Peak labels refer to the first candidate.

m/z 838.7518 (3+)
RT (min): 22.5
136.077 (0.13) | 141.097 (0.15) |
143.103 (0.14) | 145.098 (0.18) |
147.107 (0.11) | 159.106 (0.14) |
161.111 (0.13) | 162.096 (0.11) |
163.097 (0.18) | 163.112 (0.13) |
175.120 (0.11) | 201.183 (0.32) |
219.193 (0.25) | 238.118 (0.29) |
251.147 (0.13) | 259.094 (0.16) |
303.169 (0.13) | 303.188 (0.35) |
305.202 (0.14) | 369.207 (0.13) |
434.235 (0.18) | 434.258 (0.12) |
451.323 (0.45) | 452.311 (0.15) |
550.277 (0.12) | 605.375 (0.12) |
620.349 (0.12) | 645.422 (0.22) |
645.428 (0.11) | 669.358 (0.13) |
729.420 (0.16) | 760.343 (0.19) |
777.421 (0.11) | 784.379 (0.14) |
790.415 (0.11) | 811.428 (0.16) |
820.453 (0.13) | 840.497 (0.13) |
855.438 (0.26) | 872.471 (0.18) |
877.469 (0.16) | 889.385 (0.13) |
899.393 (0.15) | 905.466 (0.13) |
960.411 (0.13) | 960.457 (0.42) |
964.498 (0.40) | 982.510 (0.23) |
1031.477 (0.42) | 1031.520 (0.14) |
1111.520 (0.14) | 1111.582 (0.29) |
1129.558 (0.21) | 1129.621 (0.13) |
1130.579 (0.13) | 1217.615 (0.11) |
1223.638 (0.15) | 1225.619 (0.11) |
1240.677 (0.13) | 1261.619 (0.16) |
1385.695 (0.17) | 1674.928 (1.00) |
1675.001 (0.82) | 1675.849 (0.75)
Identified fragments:
175.120,y1
434.258,b1
620.349,b3
760.343,y6
790.415,b5-H2O
877.469,b6-H2O
889.385,y7
960.457,y8
964.498,b7-H2O
982.510,b7
1031.477,y9
1129.558,b8
Proposed peptides:
- (itraq8)-EVSSTSSFPASVAAEEVNDQR [very likely]
PTMs: an iTRAQ 8-plex tag on the N-terminus; Theoretical neutral mass: 2513.2188 Da; Backbone bonds with an ion: 9 of 20; Measured neutral mass: 2513.234 Da; Residues the ladder does not order: V2-S3, S4-S7, P9-V12, E16-Q20

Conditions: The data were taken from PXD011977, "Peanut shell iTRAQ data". Sample origin: Arachis hypogaea. Proteomic identification and quantitation of peanut shells under different treatment conditions. Samples were iTRAQ-labelled, pooled into two multiplexed sets, and each set was separated into high-pH reversed-phase fractions analysed by LC-MS/MS. Sample conditions: run type: fraction series; material: shell; extract: high-pH reversed-phase peptide fraction; itraq channels: mixed treatment conditions. Proteins were subjected to digestion with trypsin. These spectra were measured on TripleTOF 5600.